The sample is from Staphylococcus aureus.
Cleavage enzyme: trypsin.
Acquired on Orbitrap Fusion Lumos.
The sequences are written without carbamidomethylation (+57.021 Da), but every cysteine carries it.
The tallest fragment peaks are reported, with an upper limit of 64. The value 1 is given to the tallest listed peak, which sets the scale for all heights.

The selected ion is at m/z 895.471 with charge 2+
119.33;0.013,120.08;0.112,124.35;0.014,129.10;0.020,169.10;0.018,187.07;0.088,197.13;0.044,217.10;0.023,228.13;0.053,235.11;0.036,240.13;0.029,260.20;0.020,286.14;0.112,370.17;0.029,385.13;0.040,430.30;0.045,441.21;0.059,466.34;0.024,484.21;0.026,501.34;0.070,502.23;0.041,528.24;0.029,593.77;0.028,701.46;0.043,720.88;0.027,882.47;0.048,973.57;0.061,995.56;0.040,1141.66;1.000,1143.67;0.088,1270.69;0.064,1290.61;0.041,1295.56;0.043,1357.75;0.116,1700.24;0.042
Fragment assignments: {"y2": 260.20, "y4": 430.30, "y5": 501.34, "y7": 701.46, "y10": 973.57, "y12": 1141.66, "y13": 1270.69, "y14": 1357.75, "b2": 187.07, "b3": 286.14, "y1-H2O": 129.10, "b5-H2O": 502.23, "internal PA": 169.10, "internal FS-H2O": 217.10, "internal FS": 235.11, "internal PASN": 370.17, "internal PASNA": 441.21, "internal PASNAS": 528.24, "imm F": 120.08}
Candidate sequences: {"EGVFSEPASNASIAGLIK": "99%"}
Chemical formula: C79H128N20O27
Share of listed intensity explained: 77%
Cleavages seen: 10 of 17
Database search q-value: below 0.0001
Measured neutral mass: 1788.927 Da
Order taken from the database: E1-G2, P7-A8, S9-A11, S12-I13, G15-L16, I17-K18